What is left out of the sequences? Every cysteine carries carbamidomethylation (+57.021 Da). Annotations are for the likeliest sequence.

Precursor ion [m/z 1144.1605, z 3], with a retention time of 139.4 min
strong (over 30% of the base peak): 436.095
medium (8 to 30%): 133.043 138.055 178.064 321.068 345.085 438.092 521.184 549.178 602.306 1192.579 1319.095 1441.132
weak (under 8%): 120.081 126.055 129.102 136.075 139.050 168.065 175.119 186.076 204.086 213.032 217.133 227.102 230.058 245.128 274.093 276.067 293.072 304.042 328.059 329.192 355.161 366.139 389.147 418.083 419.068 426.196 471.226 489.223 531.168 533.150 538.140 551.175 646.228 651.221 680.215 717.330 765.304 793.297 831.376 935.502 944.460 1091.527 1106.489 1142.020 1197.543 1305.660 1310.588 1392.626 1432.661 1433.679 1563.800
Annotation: 175.12 y1+ +R, 329.19 y3+ +GP, 489.22 y4+ +C, 602.31 y5+ +L, 717.33 y6+ +D, 831.38 y7+ +N, 944.46 y8+ +I, 1091.53 y9+ +F, 1192.58 y10+ +T, 1305.66 y11+ +L, 1106.49 y18++, 1142.02 y19++ +A, 1319.10 y22++ +PEQ, 1392.63 y23++ +F, 321.07 b2+ +CC, 436.10 b3+ +D, 549.18 b4+ +L, 646.23 b5+ +P, 793.30 b6+ +F, 418.08 b3-H2O+, 531.17 b4-H2O+, 133.04 a1+, 293.07 a2+, 521.18 a4+, 765.30 a6+, 217.13 internal PF-CO, 227.10 internal PE, 245.13 internal PF, 276.07 internal CD, 355.16 internal PEQ, 389.15 internal CDL, 426.20 internal PEQA, 471.23 internal PFPE, 120.08 Imm-F
Top candidate: CCDLPFPEQACCAEEEKLTFINDLCGPR with an M+1 precursor - probable, 90%
Formula: C143H221N39O49S5 | Matched intensity: 69% | Species: Homo sapiens | Residues whose order the peaks leave open: P7-Q9, C11-K17, G26-P27

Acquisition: Sample from Homo sapiens. Enzyme: trypsin. Fragmented by HCD.